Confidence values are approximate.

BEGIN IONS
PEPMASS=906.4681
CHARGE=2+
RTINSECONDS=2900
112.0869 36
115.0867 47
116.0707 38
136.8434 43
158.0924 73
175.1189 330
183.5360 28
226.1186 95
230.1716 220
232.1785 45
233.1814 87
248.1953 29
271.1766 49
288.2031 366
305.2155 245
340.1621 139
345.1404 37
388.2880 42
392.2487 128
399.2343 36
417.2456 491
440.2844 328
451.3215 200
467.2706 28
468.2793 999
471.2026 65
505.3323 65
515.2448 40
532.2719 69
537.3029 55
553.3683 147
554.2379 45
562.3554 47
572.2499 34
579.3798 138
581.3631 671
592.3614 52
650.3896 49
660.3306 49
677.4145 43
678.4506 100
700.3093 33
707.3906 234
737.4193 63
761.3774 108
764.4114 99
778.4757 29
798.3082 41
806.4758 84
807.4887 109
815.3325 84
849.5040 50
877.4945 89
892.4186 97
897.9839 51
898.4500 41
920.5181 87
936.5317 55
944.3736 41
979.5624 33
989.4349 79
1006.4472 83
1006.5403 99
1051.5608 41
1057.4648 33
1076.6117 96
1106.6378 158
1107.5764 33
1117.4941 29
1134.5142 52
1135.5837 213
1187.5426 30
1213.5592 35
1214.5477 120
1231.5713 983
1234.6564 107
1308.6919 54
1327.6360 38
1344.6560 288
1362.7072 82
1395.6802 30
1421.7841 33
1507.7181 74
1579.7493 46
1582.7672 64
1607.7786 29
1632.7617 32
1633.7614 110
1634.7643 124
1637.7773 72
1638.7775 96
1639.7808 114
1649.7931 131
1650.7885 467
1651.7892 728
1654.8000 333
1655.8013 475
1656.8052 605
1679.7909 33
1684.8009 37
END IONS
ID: (+304.21)-YLPQNMTQDELR [0.99]
Mods: a TMTpro tag on the N-terminus | Chemical formula: C72[13C]7H127N19[15N]2O25S | Monoisotopic mass: 1810.9208 Da | Cleavages seen: 11 of 11 | From protein: ELAV-like protein 1 (ELAVL1, Q15717) | Observed mass: 1810.922 Da | Order not fixed by the main ion series: none
Marked peaks:
| m/z | ion |
|---|---|
| 175.1189 | y1 |
| 288.2031 | y2 |
| 417.2456 | y3 |
| 532.2719 | y4 |
| 660.3306 | y5 |
| 761.3774 | y6 |
| 892.4186 | y7 |
| 1134.5142 | y9 |
| 1231.5713 | y10 |
| 1344.6560 | y11 |
| 468.2793 | b1 |
| 581.3631 | b2 |
| 806.4758 | b4 |
| 920.5181 | b5 |
| 1051.5608 | b6 |
| 1395.6802 | b9 |
| 158.0924 | y1-NH3 |
| 271.1766 | y2-NH3 |
| 399.2343 | y3-H2O |
| 515.2448 | y4-NH3 |
| 989.4349 | y8-NH3 |
| 1117.4941 | y9-NH3 |
| 1213.5592 | y10-H2O |
| 1214.5477 | y10-NH3 |
| 1327.6360 | y11-NH3 |
| 1135.5837 | b7-NH3 |
| 1507.7181 | b10-NH3 |
| 440.2844 | a1 |
| 553.3683 | a2 |
| 778.4757 | a4 |
| 226.1186 | internal PQ |
| 340.1621 | internal PQN |
| 345.1404 | internal TQD |
| 471.2026 | internal PQNM |
| 572.2499 | internal PQNMT |
| 700.3093 | internal PQNMTQ |
| 112.0869 | immonium R-NH3 |
| 305.2155 | intact tag |

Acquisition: Species: Homo sapiens. Conditions of this sample: material: cells. The protease used was trypsin. Fragmentation was done with HCD.